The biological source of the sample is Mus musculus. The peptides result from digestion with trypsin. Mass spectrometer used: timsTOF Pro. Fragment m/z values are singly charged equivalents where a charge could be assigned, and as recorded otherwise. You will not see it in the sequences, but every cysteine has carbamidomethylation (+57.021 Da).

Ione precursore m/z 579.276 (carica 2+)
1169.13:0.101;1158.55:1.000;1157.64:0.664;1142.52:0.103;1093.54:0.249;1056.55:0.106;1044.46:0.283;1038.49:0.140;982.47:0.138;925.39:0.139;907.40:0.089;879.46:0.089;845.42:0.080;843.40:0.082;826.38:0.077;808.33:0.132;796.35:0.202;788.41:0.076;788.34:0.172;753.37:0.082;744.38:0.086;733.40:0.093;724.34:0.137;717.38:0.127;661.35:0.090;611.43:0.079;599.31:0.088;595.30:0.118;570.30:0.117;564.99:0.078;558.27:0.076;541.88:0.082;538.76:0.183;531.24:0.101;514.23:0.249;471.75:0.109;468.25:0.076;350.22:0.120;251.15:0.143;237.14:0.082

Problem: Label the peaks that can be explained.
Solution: 514.23 -> y(4), 808.33 -> y(6), 907.40 -> y(7), 1044.46 -> y(8), 251.15 -> b(2), 350.22 -> b(3), 1038.49 -> b(8), 843.40 -> y(7)-CH4SO, 717.38 -> b(6)-CH4SO

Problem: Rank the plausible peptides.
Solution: LHVFM[Oxidation]HQET
ID confidence: near certain, 99%
Next best: n/a